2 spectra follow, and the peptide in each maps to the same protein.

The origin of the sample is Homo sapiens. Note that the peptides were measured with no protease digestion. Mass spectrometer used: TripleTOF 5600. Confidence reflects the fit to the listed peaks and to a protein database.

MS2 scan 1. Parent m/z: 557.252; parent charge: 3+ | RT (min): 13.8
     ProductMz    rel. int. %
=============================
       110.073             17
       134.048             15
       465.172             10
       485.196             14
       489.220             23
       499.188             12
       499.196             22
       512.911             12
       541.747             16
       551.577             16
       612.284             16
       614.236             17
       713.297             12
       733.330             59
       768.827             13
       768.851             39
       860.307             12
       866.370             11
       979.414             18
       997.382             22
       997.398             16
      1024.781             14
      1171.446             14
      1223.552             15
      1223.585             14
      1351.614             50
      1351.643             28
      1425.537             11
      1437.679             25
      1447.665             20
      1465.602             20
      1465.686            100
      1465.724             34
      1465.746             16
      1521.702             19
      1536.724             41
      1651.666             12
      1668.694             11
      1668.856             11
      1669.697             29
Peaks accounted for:
134.05,y(1)
1437.68,y(12)
614.24,b(5)
713.30,b(6)
860.31,b(7)
997.38,b(8)
499.20,b(8)++
1223.55,b(10)
612.28,b(10)++
1351.61,b(11)
1465.69,b(12)
733.33,b(12)++
1536.72,b(13)
768.85,b(13)++
1521.70,y(13)-NH3
979.41,b(8)-H2O
1447.67,b(12)-H2O
551.58,p-NH3+++
110.07,immonium H
Plausible peptides:
* MTEDHVM(ox)HLLQNAD: fairly high

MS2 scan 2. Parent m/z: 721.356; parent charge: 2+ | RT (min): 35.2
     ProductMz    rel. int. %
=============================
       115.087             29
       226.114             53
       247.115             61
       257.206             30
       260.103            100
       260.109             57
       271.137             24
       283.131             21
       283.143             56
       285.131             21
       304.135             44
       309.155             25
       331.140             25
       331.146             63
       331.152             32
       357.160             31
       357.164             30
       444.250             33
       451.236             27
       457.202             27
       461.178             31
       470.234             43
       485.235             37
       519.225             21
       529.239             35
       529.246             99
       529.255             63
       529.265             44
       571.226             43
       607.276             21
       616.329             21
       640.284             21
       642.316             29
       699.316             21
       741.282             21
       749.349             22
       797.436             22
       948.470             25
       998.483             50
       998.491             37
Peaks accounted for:
247.12,y(2)
304.14,y(3)
529.25,y(5)
998.48,y(10)
260.11,b(2)
331.15,b(3)
283.14,PQG internal
357.16,PMGA internal
Plausible peptides:
* MQALPMGALPQGPM: high

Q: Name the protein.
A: HLA class II histocompatibility antigen gamma chain (CD74, P04233).

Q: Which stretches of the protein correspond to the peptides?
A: MQALPMGALPQGPM (115-128), MTEDHVMHLLQNAD (137-150).

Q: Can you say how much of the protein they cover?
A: 28 of the 296 residues, or 9%.